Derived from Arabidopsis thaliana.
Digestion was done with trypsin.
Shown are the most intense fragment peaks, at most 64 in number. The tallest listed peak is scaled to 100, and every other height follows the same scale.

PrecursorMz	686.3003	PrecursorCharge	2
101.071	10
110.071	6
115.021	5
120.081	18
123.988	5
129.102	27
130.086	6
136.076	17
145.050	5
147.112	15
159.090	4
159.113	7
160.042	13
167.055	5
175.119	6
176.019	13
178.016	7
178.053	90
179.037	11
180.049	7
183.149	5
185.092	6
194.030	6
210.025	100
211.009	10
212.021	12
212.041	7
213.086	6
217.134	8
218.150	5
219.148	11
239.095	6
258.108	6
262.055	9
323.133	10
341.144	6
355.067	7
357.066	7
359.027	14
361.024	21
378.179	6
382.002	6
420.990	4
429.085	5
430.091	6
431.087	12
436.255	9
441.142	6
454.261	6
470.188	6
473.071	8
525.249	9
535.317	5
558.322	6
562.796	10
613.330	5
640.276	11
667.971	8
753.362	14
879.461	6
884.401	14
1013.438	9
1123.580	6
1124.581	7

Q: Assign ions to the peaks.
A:
- y1-H2O+, 129.102
- Imm-F, 120.081
- y1+, 147.112
- y7+, 884.401
- y6+, 753.362
- y5+, 640.276
- Imm-Q, 101.071
- y4+, 525.249
- y8+, 1013.438
- b4-H2O+, 470.188
- y3+, 378.179
- b3-H2O+, 341.144
- b2-H2O+, 213.086
- y1-NH3+, 130.086
- y2+, 218.150

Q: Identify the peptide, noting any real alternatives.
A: ETQEMLDFC(cam)AK
Certainty: 99%

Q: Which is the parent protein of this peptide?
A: Probable cinnamyl alcohol dehydrogenase 9 (CAD9, P42734), residues 308 to 318.

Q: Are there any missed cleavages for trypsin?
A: None were missed.

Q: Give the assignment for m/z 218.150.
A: m/z 218.150: y2+, the last 2 residues (AK), charge 1+.